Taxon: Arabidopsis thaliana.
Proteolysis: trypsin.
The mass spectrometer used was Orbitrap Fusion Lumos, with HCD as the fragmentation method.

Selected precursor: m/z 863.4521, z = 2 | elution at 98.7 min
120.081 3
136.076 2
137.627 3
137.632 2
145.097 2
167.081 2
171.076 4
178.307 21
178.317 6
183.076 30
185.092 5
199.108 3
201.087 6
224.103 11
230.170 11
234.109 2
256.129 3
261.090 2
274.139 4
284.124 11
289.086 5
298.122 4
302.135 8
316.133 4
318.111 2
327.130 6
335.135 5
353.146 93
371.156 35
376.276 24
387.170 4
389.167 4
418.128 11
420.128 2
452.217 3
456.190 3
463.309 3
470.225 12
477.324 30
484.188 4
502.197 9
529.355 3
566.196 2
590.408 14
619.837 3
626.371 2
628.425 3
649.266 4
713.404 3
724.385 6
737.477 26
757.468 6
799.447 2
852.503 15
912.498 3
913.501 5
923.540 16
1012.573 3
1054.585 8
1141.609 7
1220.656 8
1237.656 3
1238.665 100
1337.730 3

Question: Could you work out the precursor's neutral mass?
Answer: From (m/z − 1.00728) × 2 we get 1724.890 Da.

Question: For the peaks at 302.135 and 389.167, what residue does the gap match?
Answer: With a residue mass of 87.032, serine (S) matches the gap of 87.032.

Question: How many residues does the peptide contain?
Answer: Peptide length = 14 residues.

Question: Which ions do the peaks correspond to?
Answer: 376.276 y1 +K(+229.16) | 477.324 y2 +T | 590.408 y3 +L | 737.477 y4 +F | 852.503 y5 +D | 923.540 y6 +A | 1054.585 y7 +M | 1141.609 y8 +S | 1238.665 y9 +P | 619.837 y9^2 | 1337.730 y10 +V | 201.087 b2 +(+42.01)-SA | 302.135 b3 +T | 389.167 b4 +S | 1220.656 y9-H2O | 183.076 b2-H2O | 284.124 b3-H2O | 371.156 b4-H2O | 470.225 b5-H2O | 274.139 a3 | 167.081 internal PS-H2O | 185.092 internal PS | 298.122 internal PSM-H2O | 316.133 internal PSM | 318.111 internal MAD | 387.170 internal PSMA | 502.197 internal PSMAD | 649.266 internal PSMADF | 120.081 imm(F) | 230.170 tag ion

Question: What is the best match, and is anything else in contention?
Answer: (+42.01)-SATSVPSMADFLTK(+229.16)
Estimated confidence: 99%

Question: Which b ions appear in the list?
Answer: b2, b3 and b4.